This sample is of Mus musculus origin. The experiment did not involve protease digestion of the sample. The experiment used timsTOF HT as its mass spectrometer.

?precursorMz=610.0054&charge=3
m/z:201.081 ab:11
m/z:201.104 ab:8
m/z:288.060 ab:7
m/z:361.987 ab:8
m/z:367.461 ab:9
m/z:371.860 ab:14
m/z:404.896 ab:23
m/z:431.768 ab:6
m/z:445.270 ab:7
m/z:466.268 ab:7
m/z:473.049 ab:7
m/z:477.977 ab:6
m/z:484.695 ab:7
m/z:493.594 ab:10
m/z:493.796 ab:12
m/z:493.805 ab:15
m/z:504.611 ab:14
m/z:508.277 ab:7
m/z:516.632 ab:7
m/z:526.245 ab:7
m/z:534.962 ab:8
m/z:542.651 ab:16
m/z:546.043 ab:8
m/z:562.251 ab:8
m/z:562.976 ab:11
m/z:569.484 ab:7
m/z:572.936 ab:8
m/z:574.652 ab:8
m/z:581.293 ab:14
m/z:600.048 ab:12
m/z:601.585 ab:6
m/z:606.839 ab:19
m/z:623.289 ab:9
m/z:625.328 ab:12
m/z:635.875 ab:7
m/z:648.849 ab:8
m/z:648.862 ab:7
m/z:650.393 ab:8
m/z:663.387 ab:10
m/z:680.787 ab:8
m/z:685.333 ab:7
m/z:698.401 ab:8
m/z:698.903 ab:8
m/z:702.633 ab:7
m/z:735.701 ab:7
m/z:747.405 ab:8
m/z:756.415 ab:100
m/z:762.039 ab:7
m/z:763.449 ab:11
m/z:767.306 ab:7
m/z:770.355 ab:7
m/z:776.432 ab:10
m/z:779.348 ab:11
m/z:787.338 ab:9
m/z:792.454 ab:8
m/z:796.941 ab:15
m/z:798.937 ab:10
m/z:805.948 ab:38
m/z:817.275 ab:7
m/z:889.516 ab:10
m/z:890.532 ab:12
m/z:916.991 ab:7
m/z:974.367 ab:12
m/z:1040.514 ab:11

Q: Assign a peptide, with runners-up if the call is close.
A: SKHPKTPLPPELADVQA [very strong]

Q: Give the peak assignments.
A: 756.415 -> b14 2+, 805.948 -> b15 2+, 606.839 -> b11 2+, 796.941 -> b15-H2O 2+, 493.796 -> b9 2+, 663.387 -> b12 2+, 889.516 -> b8, 776.432 -> b7, 698.903 -> b13 2+, 747.405 -> b14-H2O 2+, 445.270 -> b8 2+, 508.277 -> int. PPELA